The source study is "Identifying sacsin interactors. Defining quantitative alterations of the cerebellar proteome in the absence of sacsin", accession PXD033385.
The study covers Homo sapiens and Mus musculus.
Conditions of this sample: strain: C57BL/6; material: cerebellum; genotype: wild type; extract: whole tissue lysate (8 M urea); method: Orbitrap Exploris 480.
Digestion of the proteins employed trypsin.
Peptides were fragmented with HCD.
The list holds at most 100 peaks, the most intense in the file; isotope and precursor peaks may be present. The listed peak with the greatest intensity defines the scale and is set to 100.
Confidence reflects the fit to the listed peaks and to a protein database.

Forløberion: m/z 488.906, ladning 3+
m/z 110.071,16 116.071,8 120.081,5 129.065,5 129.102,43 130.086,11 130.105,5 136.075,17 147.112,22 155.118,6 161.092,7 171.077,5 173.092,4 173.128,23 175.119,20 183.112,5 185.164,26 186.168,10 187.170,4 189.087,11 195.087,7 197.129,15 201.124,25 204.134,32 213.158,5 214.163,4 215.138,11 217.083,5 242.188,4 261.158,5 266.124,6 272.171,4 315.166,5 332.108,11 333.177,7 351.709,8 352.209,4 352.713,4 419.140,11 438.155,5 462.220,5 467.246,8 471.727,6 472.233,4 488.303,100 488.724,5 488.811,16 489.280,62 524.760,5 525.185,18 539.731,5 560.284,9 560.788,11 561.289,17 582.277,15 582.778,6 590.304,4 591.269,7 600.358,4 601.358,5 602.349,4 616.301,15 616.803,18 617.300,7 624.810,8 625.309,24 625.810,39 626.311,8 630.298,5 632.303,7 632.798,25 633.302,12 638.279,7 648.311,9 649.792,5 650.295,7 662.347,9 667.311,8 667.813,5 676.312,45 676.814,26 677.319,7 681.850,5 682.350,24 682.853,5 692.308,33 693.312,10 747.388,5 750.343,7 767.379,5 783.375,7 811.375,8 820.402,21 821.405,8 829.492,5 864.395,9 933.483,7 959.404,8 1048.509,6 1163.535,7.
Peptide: LSTDDLKTEEEGK
Match confidence: 0.99
Modifications: none | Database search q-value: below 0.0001 | Precursor neutral mass: 1463.696 Da | Residues the ladder does not order: none
Ions assigned:
y12++: 676.312
y1-H2O: 129.102
y6: 692.308
y2: 204.134
y12++ isotope: 676.814
b2: 201.124
y11++: 632.798
a2: 173.128
y1: 147.112
y7: 820.402
y10++: 582.277
y11++ isotope: 633.302
internal TDD: 332.108
y1-NH3: 130.086
internal STDD: 419.140
y6 isotope: 693.312
y8++: 467.246
y7 isotope: 821.405
y12-H2O++: 667.311
y10: 1163.535
y12++ 2nd isotope: 677.319
y5: 591.269
y8: 933.483
y3: 333.177
y10++ isotope: 582.778
y9: 1048.509
b2-H2O: 183.112
y9++: 524.760
y1-H2O isotope: 130.105
y12-H2O++ isotope: 667.813
y4: 462.220
y3-H2O: 315.166